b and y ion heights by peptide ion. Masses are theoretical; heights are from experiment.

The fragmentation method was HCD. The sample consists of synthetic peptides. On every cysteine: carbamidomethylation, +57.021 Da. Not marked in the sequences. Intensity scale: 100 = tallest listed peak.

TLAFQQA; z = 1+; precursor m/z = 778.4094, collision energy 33
<peaks>
m/z 215.139 I 68 "b2+"
m/z 218.114 I 28 "y2+"
m/z 286.176 I 100 "b3+"
m/z 346.172 I 9 "y3+"
m/z 433.245 I 18 "b4+"
m/z 493.241 I 5 "y4+"
m/z 561.303 I 8 "b5+"
m/z 689.362 I 5 "b6+"
</peaks>

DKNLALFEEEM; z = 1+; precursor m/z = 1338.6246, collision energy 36
<peaks>
m/z 150.058 I 10 "y1+"
m/z 244.129 I 49 "b2+"
m/z 279.101 I 6 "y2+"
m/z 358.172 I 52 "b3+"
m/z 408.144 I 5 "y3+"
m/z 471.256 I 58 "b4+"
m/z 537.186 I 4 "y4+"
m/z 542.293 I 100 "b5+"
m/z 655.377 I 67 "b6+"
m/z 684.255 I 4 "y5+"
m/z 797.339 I 4 "y6+"
m/z 802.446 I 32 "b7+"
m/z 931.488 I 19 "b8+"
m/z 1060.531 I 12 "b9+"
m/z 1189.573 I 9 "b10+"
m/z 1223.598 I 2 "y10+"
</peaks>

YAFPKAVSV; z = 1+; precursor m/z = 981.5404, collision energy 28
<peaks>
m/z 235.108 I 6 "b2+"
m/z 382.176 I 5 "b3+"
m/z 479.229 I 4 "b4+"
m/z 503.319 I 4 "y5+"
m/z 600.372 I 100 "y6+"
m/z 607.324 I 8 "b5+"
m/z 678.361 I 60 "b6+"
m/z 747.440 I 24 "y7+"
m/z 777.429 I 91 "b7+"
m/z 818.477 I 2 "y8+"
m/z 864.461 I 17 "b8+"
</peaks>

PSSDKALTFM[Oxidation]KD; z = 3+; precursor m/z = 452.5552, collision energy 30
<peaks>
m/z 134.045 I 36 "y1+"
m/z 185.092 I 34 "b2+"
m/z 258.127 I 8 "b5++"
m/z 262.140 I 67 "y2+"
m/z 272.124 I 8 "b3+"
m/z 293.645 I 30 "b6++"
m/z 329.149 I 10 "y5++"
m/z 350.187 I 25 "b7++"
m/z 387.151 I 39 "b4+"
m/z 409.175 I 52 "y3+"
m/z 485.257 I 18 "y8++"
m/z 515.246 I 29 "b5+"
m/z 542.771 I 7 "y9++"
m/z 547.763 I 8 "b10++"
m/z 556.244 I 50 "y4+"
m/z 586.283 I 62 "b6+"
m/z 629.803 I 100 "y11++"
m/z 657.291 I 80 "y5+"
m/z 770.375 I 32 "y6+"
m/z 841.412 I 26 "y7+"
</peaks>

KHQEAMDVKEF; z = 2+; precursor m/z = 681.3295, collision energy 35
<peaks>
m/z 166.086 I 57 "y1+"
m/z 266.161 I 100 "b2+"
m/z 295.129 I 14 "y2+"
m/z 394.220 I 36 "b3+"
m/z 420.687 I 50 "b7++"
m/z 423.224 I 86 "y3+"
m/z 470.221 I 7 "b8++"
m/z 522.292 I 29 "y4+"
m/z 523.262 I 14 "b4+"
m/z 534.269 I 7 "b9++"
m/z 594.299 I 14 "b5+"
m/z 598.790 I 36 "b10++"
m/z 617.282 I 14 "y10++"
m/z 725.340 I 14 "b6+"
m/z 840.367 I 79 "b7+"
m/z 939.435 I 71 "b8+"
</peaks>

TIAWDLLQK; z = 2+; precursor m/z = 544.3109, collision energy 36
<peaks>
m/z 147.113 I 9 "y1+"
m/z 215.139 I 69 "b2+"
m/z 275.171 I 37 "y2+"
m/z 286.176 I 10 "b3+"
m/z 388.255 I 34 "y3+"
m/z 501.340 I 28 "y4+"
m/z 616.366 I 39 "y5+"
m/z 802.446 I 33 "y6+"
m/z 873.483 I 100 "y7+"
</peaks>

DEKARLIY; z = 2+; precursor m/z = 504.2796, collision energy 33
<peaks>
m/z 182.081 I 72 "y1+"
m/z 245.077 I 18 "b2+"
m/z 295.165 I 9 "y2+"
m/z 300.659 I 20 "b5++"
m/z 357.201 I 24 "b6++"
m/z 382.245 I 41 "y6++"
m/z 413.743 I 20 "b7++"
m/z 444.209 I 2 "b4+"
m/z 446.766 I 22 "y7++"
m/z 564.350 I 15 "y4+"
m/z 600.310 I 14 "b5+"
m/z 635.388 I 100 "y5+"
m/z 713.394 I 25 "b6+"
m/z 763.482 I 60 "y6+"
m/z 826.478 I 15 "b7+"
m/z 892.525 I 3 "y7+"
</peaks>